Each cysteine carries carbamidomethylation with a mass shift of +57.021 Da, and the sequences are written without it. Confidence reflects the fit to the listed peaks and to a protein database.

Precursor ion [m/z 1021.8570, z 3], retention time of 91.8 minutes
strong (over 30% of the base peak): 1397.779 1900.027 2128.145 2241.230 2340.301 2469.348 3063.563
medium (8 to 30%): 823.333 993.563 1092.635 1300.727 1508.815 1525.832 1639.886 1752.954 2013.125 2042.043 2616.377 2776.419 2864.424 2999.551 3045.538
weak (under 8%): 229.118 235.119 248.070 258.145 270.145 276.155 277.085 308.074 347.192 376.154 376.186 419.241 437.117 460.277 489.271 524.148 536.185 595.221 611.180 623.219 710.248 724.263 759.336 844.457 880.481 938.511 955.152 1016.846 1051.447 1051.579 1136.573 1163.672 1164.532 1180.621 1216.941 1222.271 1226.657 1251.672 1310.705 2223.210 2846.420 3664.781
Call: ISSCM(+15.99)EVLDLFLNQPHAVLSSFVLAEK - very strong, 99%
Modifications: oxidation on M5
Elemental formula: C137H219N33O42S2
Cleavages seen: 21 of 26
Stretches of unproven order: I1-S2, S20-V23, E26-K27
Fragment matches:
y2+ +EK: 276.155
y3+ +A: 347.192
y4+ +L: 460.277
y8+: 880.481
y9+ +L: 993.563
y10+ +V: 1092.635
y11+ +A: 1163.672
y12+ +H: 1300.727
y13+ +P: 1397.779
y14+ +Q: 1525.832
y15+ +N: 1639.886
y16+ +L: 1752.954
y17+ +F: 1900.027
y18+ +L: 2013.125
y19+ +D: 2128.145
y20+ +L: 2241.230
y21+ +V: 2340.301
y22+ +E: 2469.348
y23+ +M(+15.99): 2616.377
y24+ +C: 2776.419
y25+++ +S: 955.152
b5+: 595.221
b6+ +E: 724.263
b7+ +V: 823.333
b9+ +LD: 1051.447
b10+ +L: 1164.532
y2-H2O+: 258.145
y14-NH3+: 1508.815
y20-H2O+: 2223.210
y22-NH3++: 1226.657
y25-NH3+: 2846.420
b3-H2O+: 270.145
b7-CH4SO+: 759.336
precursor+: 3063.563
internal-EV: 229.118
internal-PH: 235.119
internal-SC: 248.070
internal-M(+15.99)E: 277.085
internal-CM(+15.99): 308.074
internal-M(+15.99)EV: 376.154
internal-DLF: 376.186
internal-CM(+15.99)E: 437.117
internal-LDLF: 489.271
internal-SCM(+15.99)E: 524.148
internal-CM(+15.99)EV: 536.185

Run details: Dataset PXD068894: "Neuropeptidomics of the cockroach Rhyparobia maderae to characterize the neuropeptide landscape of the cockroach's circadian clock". Conditions of this sample: organism: Rhyparobia maderae; material: brain and retrocerebral complex; health: healthy adult male; extract: 50% methanol, 1% formic acid. The peptides result from digestion with trypsin. Instrument: Q Exactive Plus.